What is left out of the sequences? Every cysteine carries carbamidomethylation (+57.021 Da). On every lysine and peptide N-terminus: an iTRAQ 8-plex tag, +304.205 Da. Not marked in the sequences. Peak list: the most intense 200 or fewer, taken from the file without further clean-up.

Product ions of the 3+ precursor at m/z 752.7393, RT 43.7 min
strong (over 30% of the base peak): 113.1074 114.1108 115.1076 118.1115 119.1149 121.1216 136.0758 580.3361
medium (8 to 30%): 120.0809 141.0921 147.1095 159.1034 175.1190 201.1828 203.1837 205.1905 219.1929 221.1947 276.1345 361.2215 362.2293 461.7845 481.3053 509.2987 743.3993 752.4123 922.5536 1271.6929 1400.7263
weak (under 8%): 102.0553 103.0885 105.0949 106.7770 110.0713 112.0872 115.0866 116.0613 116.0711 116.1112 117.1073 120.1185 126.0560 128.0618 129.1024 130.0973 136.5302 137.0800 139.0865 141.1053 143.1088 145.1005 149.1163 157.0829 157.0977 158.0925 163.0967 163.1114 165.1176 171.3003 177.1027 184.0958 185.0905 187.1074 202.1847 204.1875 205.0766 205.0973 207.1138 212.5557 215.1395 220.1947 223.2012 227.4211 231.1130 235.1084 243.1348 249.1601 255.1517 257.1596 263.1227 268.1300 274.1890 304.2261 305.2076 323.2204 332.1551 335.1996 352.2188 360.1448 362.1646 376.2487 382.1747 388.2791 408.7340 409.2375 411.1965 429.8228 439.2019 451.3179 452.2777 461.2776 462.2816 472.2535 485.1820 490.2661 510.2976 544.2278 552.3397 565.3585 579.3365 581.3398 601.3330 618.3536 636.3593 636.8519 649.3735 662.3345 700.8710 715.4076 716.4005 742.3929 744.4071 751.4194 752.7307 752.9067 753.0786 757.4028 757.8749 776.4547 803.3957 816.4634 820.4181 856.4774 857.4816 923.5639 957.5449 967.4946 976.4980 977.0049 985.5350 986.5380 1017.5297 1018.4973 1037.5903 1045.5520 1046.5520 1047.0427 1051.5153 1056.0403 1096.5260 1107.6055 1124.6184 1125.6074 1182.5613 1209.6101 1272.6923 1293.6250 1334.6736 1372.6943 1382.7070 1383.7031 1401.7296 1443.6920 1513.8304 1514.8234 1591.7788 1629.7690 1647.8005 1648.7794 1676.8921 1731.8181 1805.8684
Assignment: GFAYIEFSDKESVR, firm, 99%
Modified residues: only the fixed ones
Mass error: -3.8 ppm
Matched intensity: 65%
Observed mass: 2255.196 Da
Peak identities: 175.1190 is y1, 274.1890 is y2, 361.2215 is y3, 490.2661 is y4, 922.5536 is y5, 461.7845 is y5++, 1037.5903 is y6, 1124.6184 is y7, 1271.6929 is y8, 636.3593 is y8++, 1400.7263 is y9, 700.8710 is y9++, 1513.8304 is y10, 757.4028 is y10++, 1676.8921 is y11, 362.2293 is b1, 509.2987 is b2, 580.3361 is b3, 743.3993 is b4, 856.4774 is b5, 985.5350 is b6, 1334.6736 is b9, 158.0925 is y1-NH3, 257.1596 is y2-NH3, 472.2535 is y4-H2O, 1107.6055 is y7-NH3, 1382.7070 is y9-H2O, 481.3053 is a2, 552.3397 is a3, 715.4076 is a4, 187.1074 is int. SV, 207.1138 is int. AY-CO, 215.1395 is int. IE-CO, 235.1084 is int. AY, 243.1348 is int. IE, 382.1747 is int. FAY, 102.0553 is immonium E, 112.0872 is immonium R-NH3, 136.0758 is immonium Y, 113.1074 is reporter ion, 114.1108 is reporter ion, 115.1076 is reporter ion, 116.1112 is reporter ion, 117.1073 is reporter ion, 118.1115 is reporter ion, 119.1149 is reporter ion, 120.1185 is reporter ion, 121.1216 is reporter ion, 137.0800 is immonium Y isotope, 462.2816 is y5++ isotope, 510.2976 is b2 isotope, 581.3398 is b3 isotope, 744.4071 is b4 isotope, 857.4816 is b5 isotope, 923.5639 is y5 isotope, 986.5380 is b6 isotope, 1272.6923 is y8 isotope, 1383.7031 is y9-H2O isotope, 1401.7296 is y9 isotope, 1514.8234 is y10 isotope

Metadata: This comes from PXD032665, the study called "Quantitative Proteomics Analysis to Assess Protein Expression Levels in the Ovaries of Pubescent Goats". Taxonomy: Capra hircus. Conditions of this sample: strain: Anhui white goat; material: ovary; itraq mix: prepubertal and pubertal ovaries. Digested with trypsin. What were the spectra measured on? Q Exactive HF.